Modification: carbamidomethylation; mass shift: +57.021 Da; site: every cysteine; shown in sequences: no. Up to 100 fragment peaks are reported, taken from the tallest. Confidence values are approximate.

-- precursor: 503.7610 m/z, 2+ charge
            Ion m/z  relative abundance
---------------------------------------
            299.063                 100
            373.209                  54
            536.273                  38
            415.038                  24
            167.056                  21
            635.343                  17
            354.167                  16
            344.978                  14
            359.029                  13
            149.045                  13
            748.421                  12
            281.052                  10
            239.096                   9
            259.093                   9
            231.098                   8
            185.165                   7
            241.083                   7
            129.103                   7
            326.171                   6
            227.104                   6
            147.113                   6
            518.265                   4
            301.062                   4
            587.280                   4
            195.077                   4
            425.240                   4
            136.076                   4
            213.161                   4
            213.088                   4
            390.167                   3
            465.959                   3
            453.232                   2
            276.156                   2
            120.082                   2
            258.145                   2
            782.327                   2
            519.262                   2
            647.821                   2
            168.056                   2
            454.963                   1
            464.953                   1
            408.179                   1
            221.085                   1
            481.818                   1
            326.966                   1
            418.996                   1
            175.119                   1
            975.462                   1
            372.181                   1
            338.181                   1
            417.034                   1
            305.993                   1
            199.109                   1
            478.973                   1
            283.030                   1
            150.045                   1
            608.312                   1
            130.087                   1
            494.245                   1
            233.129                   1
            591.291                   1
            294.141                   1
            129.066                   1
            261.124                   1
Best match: EEIVYPQ[+0.9840]K (confidence 99%)
Chemical formula: C46H71N9O16; Bond coverage: 6 of 7; From protein: Solute carrier family 53 member 1 (XPR1, Q9UBH6); Observed mass: 1005.507 Da; Residues whose order the peaks leave open: none
Fragment assignments: y(1)-H2O 129.103, y(1)-NH3 130.087, immonium Y 136.076, y(1) 147.113, a(2) 231.098, b(2)-H2O 241.083, y(2)-H2O 258.145, b(2) 259.093, y(2) 276.156, b(3)-H2O 354.167, b(3) 372.181, y(3) 373.209, int YPQ[+0.9840] 390.167, b(4)-H2O 453.232, y(4)-H2O 518.265, y(4) 536.273, y(5) 635.343, y(6) 748.421

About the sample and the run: Organism(s): Homo sapiens. Enzyme: trypsin. Fragmentation type: HCD.